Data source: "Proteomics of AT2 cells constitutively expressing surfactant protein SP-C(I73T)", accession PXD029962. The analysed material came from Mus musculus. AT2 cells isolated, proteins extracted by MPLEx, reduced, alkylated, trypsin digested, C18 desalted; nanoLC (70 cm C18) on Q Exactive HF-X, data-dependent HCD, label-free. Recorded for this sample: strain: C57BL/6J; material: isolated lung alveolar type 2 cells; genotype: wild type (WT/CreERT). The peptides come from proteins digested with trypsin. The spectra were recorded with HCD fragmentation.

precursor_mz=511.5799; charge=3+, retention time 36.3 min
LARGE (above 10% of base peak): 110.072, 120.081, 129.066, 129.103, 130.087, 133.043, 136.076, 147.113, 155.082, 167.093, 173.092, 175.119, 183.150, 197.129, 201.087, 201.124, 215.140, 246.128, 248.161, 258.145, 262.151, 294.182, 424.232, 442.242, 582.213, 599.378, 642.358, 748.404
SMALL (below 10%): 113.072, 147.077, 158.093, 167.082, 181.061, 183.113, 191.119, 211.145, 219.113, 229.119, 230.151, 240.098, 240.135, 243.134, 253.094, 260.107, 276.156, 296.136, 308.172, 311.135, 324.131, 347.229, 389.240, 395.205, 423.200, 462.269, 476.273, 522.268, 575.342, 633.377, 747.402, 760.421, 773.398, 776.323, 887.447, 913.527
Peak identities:
mz,ion
147.11,y1
248.16,y2
442.24,y3
642.36,y5
773.40,y6
887.45,y7
243.13,b2
129.10,y1-H2O
130.09,y1-NH3
230.15,y2-H2O
424.23,y3-H2O
215.14,a2
395.21,internal-SIH[+57.0215]
110.07,imm(H)
Best candidate: LESGMQNMSIH[+57.0215]TK [highly likely]
PTMs: carbamidomethylation on H11
Cleavages seen: 7 of 12
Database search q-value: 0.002
Taxon: Mus musculus
Precursor neutral mass: 1531.718 Da